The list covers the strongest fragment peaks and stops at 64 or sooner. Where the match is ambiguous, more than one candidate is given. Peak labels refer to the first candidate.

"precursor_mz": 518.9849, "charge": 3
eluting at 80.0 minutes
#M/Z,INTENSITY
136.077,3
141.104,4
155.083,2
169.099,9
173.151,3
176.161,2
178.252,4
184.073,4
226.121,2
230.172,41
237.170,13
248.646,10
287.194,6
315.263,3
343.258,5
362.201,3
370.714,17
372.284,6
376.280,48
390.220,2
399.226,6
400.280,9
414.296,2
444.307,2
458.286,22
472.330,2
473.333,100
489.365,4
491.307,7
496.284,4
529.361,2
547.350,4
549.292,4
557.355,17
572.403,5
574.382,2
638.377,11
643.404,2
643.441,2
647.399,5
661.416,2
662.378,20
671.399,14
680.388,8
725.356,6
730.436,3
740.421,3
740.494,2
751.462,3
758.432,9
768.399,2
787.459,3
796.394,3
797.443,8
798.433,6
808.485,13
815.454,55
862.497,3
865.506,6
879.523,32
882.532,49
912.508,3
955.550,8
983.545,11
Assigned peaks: 473.333: y2, 815.454: b6, 376.280: y1, 230.172: cleaved tag, 458.286: b2, 557.355: b3, 671.399: b4, 237.170: y2^2, 983.545: b8, 169.099: internal-PA, 758.432: b5, 797.443: b6-H2O, 955.550: a8, 798.433: b6-NH3, 343.258: b1, 572.403: y3, 141.104: internal-PA-CO, 730.436: a5, 787.459: a6, 315.263: a1, 912.508: b7, 740.421: b5-H2O, 740.494: y5, 155.083: internal-GP, 643.441: y4, 226.121: internal-GPA, 643.404: a4, 529.361: a3
Possible peptides: {"[+229.1629]-LDVNSGPAVPK[+229.1629]": "99%"}
Mods: a TMT 6/10/11-plex tag on the N-terminus and a TMT 6/10/11-plex tag on K11; Mass error: +9.4 ppm; Intensity explained: 60%; Cleavages seen: 10 of 10; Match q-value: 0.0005; From protein: Dihydropteroate synthase DHPS (Dhaf_2792, B8FX97); Species: Desulfitobacterium hafniense

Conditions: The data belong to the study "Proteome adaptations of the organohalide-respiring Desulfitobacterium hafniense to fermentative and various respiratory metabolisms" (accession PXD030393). Material from Desulfitobacterium hafniense DCB-2 was analysed. The sample: strain: DCB-2; material: cells; extract: OFF-Gel peptide fraction; fraction: 06. The protein sample was treated with trypsin for digestion. Note that the data were acquired on Orbitrap Fusion Lumos with HCD fragmentation.